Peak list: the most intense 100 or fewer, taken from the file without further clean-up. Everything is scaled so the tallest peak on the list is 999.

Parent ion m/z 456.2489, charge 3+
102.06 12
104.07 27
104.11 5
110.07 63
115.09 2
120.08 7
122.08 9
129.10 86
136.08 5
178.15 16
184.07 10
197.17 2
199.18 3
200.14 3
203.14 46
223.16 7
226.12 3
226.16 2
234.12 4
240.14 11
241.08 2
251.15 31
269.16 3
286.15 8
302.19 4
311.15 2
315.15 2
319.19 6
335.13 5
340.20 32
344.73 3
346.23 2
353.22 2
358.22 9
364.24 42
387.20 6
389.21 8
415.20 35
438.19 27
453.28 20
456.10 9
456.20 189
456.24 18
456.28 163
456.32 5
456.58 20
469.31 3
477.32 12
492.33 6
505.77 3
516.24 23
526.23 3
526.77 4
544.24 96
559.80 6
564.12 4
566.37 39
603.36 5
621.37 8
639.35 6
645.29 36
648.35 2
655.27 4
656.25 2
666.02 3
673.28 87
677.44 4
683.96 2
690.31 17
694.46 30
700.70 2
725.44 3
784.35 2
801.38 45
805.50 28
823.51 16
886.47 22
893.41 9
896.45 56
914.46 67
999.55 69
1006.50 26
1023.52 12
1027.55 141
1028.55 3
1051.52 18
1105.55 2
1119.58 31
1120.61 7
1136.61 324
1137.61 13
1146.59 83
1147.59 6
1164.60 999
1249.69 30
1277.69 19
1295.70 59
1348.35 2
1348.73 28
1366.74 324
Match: REEEEKLLHLA (prob. 99%)
Elemental formula: C59H99N17O20; Theoretical neutral mass: 1365.7252 Da; Error: -0.3 ppm; Share of listed intensity explained: 75%; Backbone bonds with an ion: 9 of 10; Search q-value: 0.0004; Precursor neutral mass: 1365.725 Da; Order taken from the database: R1-E2
Matched peaks: [(102.06, "imm E"), (110.07, "imm H"), (203.14, "y2"), (223.16, "int LH-CO"), (251.15, "int LH"), (286.15, "b2"), (340.20, "y3"), (364.24, "int LLH"), (387.20, "a3"), (415.20, "b3"), (453.28, "y4"), (477.32, "int LLHL"), (492.33, "int KLLH"), (516.24, "a4"), (526.23, "b4-H2O"), (544.24, "b4"), (566.37, "y5"), (639.35, "b10^2+"), (645.29, "a5"), (655.27, "b5-H2O"), (656.25, "b5-NH3"), (673.28, "b5"), (677.44, "y6-NH3"), (694.46, "y6"), (784.35, "b6-NH3"), (801.38, "b6"), (805.50, "y7-H2O"), (823.51, "y7"), (886.47, "a7"), (896.45, "b7-H2O"), (914.46, "b7"), (999.55, "a8"), (1027.55, "b8"), (1028.55, "b8 iso1"), (1136.61, "a9"), (1137.61, "a9 iso1"), (1146.59, "b9-H2O"), (1164.60, "b9"), (1249.69, "a10"), (1277.69, "b10"), (1366.74, "precursor")]

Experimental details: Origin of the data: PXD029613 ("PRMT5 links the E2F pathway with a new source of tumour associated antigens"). The sample is from Homo sapiens. Immunopeptidomics of HLA class I peptides from HCT116 colon cancer cells treated with the PRMT5 inhibitor T1-44 or DMSO vehicle. The aim is to find retained-intron-derived peptides presented on MHC class I after PRMT5 inhibition. Sample conditions: strain: HCT116; material: colon cancer cells. The samples were not digested with a protease. Mass spectrometer: Orbitrap Fusion Lumos.